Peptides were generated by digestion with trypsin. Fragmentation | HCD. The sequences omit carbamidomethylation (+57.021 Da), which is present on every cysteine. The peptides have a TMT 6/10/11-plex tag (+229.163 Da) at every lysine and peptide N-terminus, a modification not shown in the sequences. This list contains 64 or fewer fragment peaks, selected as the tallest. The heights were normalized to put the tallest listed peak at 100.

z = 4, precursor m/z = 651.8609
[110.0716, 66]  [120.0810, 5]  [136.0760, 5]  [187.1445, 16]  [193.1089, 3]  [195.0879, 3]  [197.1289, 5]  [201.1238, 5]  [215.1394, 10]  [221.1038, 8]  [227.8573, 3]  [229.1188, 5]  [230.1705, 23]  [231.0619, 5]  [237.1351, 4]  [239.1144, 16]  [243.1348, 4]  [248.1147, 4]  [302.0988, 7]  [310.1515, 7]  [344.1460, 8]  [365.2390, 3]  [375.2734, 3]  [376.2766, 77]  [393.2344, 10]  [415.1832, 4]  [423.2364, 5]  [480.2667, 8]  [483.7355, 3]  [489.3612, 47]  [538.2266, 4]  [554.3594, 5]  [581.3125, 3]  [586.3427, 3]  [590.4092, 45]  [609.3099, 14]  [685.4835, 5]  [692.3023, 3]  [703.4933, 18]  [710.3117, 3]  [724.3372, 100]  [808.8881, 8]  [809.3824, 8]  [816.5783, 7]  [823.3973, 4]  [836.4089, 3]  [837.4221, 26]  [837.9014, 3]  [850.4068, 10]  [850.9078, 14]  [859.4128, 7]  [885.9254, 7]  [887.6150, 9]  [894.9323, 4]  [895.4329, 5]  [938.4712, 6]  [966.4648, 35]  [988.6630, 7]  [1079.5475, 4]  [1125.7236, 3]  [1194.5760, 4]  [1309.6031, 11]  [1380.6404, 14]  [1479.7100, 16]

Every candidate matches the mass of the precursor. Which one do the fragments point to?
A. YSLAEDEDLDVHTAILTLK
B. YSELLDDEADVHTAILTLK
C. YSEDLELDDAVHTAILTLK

Candidate C. Matching the b and y ions to the spectrum gives 15 for A, 17 for B and 22 for C.

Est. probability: 99%
Peak annotations: 110.0716 is imm(H), 136.0760 is imm(Y), 187.1445 is LT-CO internal, 197.1289 is LT-H2O internal, 201.1238 is DL-CO internal, 215.1394 is LT internal, 221.1038 is HT-H2O internal, 229.1188 is DL internal, 230.1705 is cleaved tag, 231.0619 is DD internal, 237.1351 is VH internal, 239.1144 is HT internal, 243.1348 is LE internal, 302.0988 is DDA internal, 310.1515 is HTA internal, 344.1460 is LDD internal, 365.2390 is a1+, 376.2766 is y1+, 393.2344 is b1+, 415.1832 is LDDA internal, 423.2364 is HTAI internal, 480.2667 is b2+, 489.3612 is y2+, 554.3594 is y8-H2O++, 581.3125 is a3+, 590.4092 is y3+, 609.3099 is b3+, 685.4835 is y4-H2O+, 703.4933 is y4+, 724.3372 is b4+, 808.8881 is b12++, 809.3824 is b12++ isotope, 816.5783 is y5+, 837.4221 is b5+, 850.4068 is b13-H2O++, 850.9078 is b13-H2O++ isotope, 859.4128 is b13++, 885.9254 is b14-H2O++, 887.6150 is y6+, 894.9323 is b14++, 895.4329 is b14++ isotope, 938.4712 is a6+, 966.4648 is b6+, 988.6630 is y7+, 1079.5475 is b7+, 1125.7236 is y8+, 1194.5760 is b8+, 1309.6031 is b9+, 1380.6404 is b10+, 1479.7100 is b11+